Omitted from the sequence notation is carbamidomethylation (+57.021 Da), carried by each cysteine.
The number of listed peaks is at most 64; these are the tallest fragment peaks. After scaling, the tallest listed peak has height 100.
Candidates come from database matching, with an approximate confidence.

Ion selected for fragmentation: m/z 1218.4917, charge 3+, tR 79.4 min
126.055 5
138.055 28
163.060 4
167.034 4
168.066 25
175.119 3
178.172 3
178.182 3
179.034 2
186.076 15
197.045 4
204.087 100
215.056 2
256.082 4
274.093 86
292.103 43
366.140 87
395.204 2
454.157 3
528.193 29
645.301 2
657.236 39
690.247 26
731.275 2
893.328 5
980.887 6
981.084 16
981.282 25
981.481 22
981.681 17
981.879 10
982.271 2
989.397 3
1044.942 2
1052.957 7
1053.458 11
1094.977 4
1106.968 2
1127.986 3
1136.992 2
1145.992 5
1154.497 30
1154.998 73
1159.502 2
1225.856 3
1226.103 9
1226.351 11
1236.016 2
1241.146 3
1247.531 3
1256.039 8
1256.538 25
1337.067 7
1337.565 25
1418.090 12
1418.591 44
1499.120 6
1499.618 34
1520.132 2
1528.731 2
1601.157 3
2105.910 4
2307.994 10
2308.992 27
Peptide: LDWLGNCSGLNDDSYGYR with an N-glycan of about 1549 Da, composition not settled [probable, 90%]
Neutral mass: 3652.453 Da
Interpreted peaks: HexNAc fragment at 138.06, HexNAc-2H2O at 168.07, y1 at 175.12, HexNAc-H2O at 186.08, HexNAc at 204.09, NeuAc-H2O at 274.09, NeuAc at 292.10, HexHexNAc at 366.14, y3 at 395.20, Hex2HexNAc at 528.19, y5 at 645.30, HexHexNAcNeuAc at 657.24, y8 at 989.40, Y0^2 at 1052.96, Y0^2 isotope at 1053.46, Y1^2 at 1154.50, Y1^2 isotope at 1155.00, y10 at 1159.50, Y2^2 at 1256.04, Y2^2 isotope at 1256.54, Y3^2 at 1337.07, Y4^2 at 1418.09, Y5^2 at 1499.12, Y1 at 2307.99, Y1 isotope at 2308.99

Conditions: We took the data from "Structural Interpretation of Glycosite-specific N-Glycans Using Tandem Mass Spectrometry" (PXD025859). The sample: organism: Mus musculus; material: brain; treatment: hexosaminidase. Peptides were generated by digestion with trypsin. Spectra from Orbitrap Fusion Lumos, fragmentation method HCD.